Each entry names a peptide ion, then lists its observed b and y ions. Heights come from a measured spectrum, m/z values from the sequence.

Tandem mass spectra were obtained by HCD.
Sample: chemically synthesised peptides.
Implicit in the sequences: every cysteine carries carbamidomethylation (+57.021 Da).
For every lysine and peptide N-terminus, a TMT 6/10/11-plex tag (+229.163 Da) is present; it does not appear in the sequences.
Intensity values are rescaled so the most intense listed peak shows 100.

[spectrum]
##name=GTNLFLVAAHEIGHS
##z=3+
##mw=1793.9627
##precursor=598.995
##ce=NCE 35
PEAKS
243.109; 9 y2
287.192; 2 b1
300.130; 9 y3
340.162; 11 y6(2+)
375.680; 5 y7(2+)
388.239; 2 b2
411.199; 9 y8(2+)
413.214; 13 y4
460.733; 7 y9(2+)
502.282; 51 b3
517.275; 3 y10(2+)
542.257; 10 y5
615.366; 100 b4
627.364; 9 b10(2+)
679.316; 15 y6
691.885; 14 b11(2+)
748.427; 4 b12(2+)
750.353; 12 y7
762.435; 77 b5
776.938; 10 b13(2+)
821.390; 21 y8
875.519; 38 b6
920.458; 13 y9
974.587; 6 b7
1033.542; 7 y10
1045.624; 4 b8
1116.661; 7 b9

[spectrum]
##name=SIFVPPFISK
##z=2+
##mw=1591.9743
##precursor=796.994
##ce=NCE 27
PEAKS
317.202; 5 b1
376.276; 4 y1
430.286; 11 b2
459.287; 12 y6(2+)
463.308; 6 y2
576.392; 3 y3
577.355; 24 b3
676.423; 91 b4
723.460; 2 y4
773.476; 2 b5
820.513; 6 y5
917.566; 100 y6
1016.634; 7 y7
1130.681; 2 b8
1163.703; 8 y8
1276.787; 2 y9

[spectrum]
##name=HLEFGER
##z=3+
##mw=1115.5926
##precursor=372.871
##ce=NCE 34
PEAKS
175.119; 22 y1
184.118; 16 b1(2+)
240.660; 3 b2(2+)
254.629; 1 y4(2+)
304.162; 3 y2
305.182; 5 b3(2+)
361.183; 28 y3
367.229; 100 b1
480.313; 13 b2
508.251; 33 y4
609.356; 5 b3
637.294; 12 y5
750.378; 2 y6

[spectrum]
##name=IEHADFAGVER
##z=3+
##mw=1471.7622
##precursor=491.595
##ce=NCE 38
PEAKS
175.119; 22 y1
304.162; 3 y2
305.182; 61 b3(2+)
340.700; 8 b4(2+)
343.254; 16 b1
398.214; 74 b5(2+)
403.230; 3 y3
460.251; 30 y4
471.748; 4 b6(2+)
472.297; 100 b2
507.266; 4 b7(2+)
531.289; 35 y5
535.777; 5 b8(2+)
609.356; 17 b3
678.357; 34 y6
793.384; 27 y7
795.420; 7 b5
864.421; 14 y8

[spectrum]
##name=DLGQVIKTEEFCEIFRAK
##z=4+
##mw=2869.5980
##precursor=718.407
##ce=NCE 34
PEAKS
345.197; 100 b1
375.745; 10 y4(2+)
376.276; 80 y1
432.287; 100 y5(2+)
447.313; 90 y2
458.281; 50 b2
496.808; 20 y6(2+)
515.303; 30 b3
606.889; 80 b7(2+)
643.361; 90 b4
650.358; 60 y8(2+)
657.413; 30 b8(2+)
710.399; 40 y13(3+)
714.879; 50 y9(2+)
721.935; 60 b9(2+)
742.430; 70 b5
743.422; 40 y14(3+)
779.400; 20 y10(2+)
786.456; 70 b10(2+)
805.115; 30 y16(3+)
808.771; 10 b16(3+)
829.924; 50 y11(2+)
842.810; 60 y17(3+)
855.514; 30 b6
859.990; 30 b11(2+)
940.005; 10 b12(2+)
1004.527; 50 b13(2+)
1008.553; 20 y12(2+)
1061.069; 10 b14(2+)

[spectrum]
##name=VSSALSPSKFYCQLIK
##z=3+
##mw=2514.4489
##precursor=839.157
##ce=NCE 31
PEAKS
329.239; 50 b1
376.276; 100 y1
871.509; 50 b7
1014.055; 50 b14(2+)
1094.116; 100 y15(2+)